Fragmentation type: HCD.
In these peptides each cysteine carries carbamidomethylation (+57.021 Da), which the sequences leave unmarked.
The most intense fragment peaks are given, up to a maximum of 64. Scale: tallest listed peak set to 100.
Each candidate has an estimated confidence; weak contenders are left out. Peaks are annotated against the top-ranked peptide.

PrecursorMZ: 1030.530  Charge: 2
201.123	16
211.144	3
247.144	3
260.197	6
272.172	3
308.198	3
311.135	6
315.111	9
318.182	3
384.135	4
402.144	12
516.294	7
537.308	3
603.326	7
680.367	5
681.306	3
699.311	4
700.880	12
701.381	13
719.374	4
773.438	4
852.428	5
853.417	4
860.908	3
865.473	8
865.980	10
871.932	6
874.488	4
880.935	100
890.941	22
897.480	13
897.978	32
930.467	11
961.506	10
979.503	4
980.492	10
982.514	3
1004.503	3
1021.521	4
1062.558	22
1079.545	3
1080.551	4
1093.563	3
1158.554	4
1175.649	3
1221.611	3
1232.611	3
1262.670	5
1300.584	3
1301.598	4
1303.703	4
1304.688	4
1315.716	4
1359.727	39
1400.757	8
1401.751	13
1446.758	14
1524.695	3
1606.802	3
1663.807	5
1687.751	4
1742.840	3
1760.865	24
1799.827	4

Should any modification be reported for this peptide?
No, there is none to report.

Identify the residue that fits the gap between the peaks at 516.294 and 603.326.
The gap equals 87.032 and corresponds to serine (S), which has a residue mass of 87.032.

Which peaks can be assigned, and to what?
[(272.17, "y2"), (516.29, "y4"), (603.33, "y5"), (773.44, "y7"), (874.49, "y8"), (961.51, "y9"), (1062.56, "y10"), (1175.65, "y11"), (1262.67, "y12"), (1359.73, "y13"), (680.37, "y13++"), (1446.76, "y14"), (1606.80, "y15"), (1663.81, "y16"), (1760.87, "y17"), (880.94, "y17++"), (930.47, "y18++"), (201.12, "b2"), (1742.84, "y17-H2O"), (871.93, "y17-H2O++"), (980.49, "b10-H2O"), (1021.52, "precursor-H2O++"), (315.11, "internal PGC"), (402.14, "internal PGCS")]

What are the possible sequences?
{"SLVPGCSPSITSTGLSPFPR": "99%"}

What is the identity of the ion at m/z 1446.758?
The ion y14 gives the peak at m/z 1446.758; it corresponds to the last 14 residues (SPSITSTGLSPFPR), charge 1+.

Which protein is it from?
Sal-like protein 2 (SALL2, Q9Y467), residues 981 to 1000.

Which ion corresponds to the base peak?
Identity of m/z 880.935: y17++ - the last 17 residues (PGCSPSITSTGLSPFPR), charge 2+.

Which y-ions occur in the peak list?
y2, y4, y5, y7, y8, y9, y10, y11, y12, y13, y14, y15, y16, y17 and y18.